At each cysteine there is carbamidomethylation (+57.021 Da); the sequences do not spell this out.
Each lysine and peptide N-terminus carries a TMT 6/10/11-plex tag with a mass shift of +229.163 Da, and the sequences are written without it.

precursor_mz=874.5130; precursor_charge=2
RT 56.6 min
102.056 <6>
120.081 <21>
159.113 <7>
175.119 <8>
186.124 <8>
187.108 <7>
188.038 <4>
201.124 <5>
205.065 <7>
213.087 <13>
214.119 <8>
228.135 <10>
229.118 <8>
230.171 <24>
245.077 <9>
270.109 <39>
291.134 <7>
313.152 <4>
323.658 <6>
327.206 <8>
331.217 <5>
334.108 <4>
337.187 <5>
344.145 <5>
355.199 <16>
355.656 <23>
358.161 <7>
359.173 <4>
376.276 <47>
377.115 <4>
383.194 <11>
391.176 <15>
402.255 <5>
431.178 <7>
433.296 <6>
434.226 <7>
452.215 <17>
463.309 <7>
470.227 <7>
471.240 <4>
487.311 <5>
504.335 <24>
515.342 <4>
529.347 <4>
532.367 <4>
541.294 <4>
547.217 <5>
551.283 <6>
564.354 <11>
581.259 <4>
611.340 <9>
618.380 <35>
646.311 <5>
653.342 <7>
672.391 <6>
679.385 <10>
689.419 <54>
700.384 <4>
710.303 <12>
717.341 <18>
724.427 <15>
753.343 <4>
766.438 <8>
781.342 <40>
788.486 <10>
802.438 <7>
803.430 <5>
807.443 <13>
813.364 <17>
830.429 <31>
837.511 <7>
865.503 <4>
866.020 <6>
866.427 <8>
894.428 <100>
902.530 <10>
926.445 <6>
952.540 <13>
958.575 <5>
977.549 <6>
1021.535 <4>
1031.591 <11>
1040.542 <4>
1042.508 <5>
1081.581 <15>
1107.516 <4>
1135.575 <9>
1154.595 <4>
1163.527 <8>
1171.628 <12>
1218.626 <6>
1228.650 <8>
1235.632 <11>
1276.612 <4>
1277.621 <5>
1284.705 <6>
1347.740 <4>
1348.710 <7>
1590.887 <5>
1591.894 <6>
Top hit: TALSDLFLEQLLR (very likely, 90%)
PTMs: only the fixed ones
Calculated monoisotopic mass: 1747.0083 Da
Explained intensity: 8%
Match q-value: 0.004
Protein: 55 kDa erythrocyte membrane protein (Mpp1, Q6F6B2)
Position in protein: 21-33
Fragment ions:
mz,ion
102.056,imm E
120.081,imm F
175.119,y1
230.171,tag ion
331.217,b1
402.255,b2
515.342,b3
529.347,y4
865.503,p-H2O^2
977.549,b7
1347.740,b10
Likely interfering peptide: AYFILDEFLM[Oxidation]GGDVQDTSK [z=3] - y1 376.276, y2 463.309, y3 564.354, b3 611.340, y4 679.385, b4 724.427, y5 807.443, b5 837.511, b6 952.540, y7 1021.535, b7 1081.581, y9 1135.575, b8 1228.650

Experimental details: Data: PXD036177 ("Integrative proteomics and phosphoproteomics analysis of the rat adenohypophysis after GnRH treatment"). Species of origin: Rattus norvegicus. Recorded for this sample: material: adenohypophysis; multiplexed conditions: negative control and GnRH (gonadorelin) treated. Proteolysis was carried out with trypsin. These are HCD spectra acquired on Q Exactive HF.